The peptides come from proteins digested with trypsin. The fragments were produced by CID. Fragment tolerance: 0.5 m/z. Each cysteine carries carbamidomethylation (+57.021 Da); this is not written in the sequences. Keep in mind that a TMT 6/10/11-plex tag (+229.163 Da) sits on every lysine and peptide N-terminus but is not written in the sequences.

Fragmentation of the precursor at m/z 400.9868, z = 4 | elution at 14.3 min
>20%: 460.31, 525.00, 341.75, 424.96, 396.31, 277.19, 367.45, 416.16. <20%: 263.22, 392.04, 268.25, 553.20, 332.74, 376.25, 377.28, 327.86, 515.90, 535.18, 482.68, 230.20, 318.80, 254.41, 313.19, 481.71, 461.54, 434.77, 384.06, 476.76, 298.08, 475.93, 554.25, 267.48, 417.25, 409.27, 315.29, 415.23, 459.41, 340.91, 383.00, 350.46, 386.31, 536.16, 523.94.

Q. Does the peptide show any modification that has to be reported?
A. The answer is no.

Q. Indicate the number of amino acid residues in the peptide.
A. Residues: 8.

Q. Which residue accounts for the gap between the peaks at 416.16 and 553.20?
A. The interval measures 137.04 and matches histidine (H), residue mass 137.06.

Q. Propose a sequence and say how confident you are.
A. {"ADHEADKK": 0.99}

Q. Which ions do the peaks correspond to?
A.
- 460.31: y4++
- 525.00: y5++
- 341.75: b4++
- 424.96: y3++
- 277.19: b3++
- 367.45: y2++
- 416.16: b2
- 553.20: b3
- 332.74: b4-H2O++
- 376.25: y1
- 515.90: y5-H2O++
- 535.18: b3-H2O
- 434.77: b6++
- 554.25: b3 isotope
- 417.25: b2 isotope
- 536.16: b3-H2O isotope

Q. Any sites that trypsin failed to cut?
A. The number of missed sites is 1: after K7.

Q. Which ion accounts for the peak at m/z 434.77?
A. For m/z 434.77, the assignment is b6++: the first 6 residues (ADHEAD), charge 2+.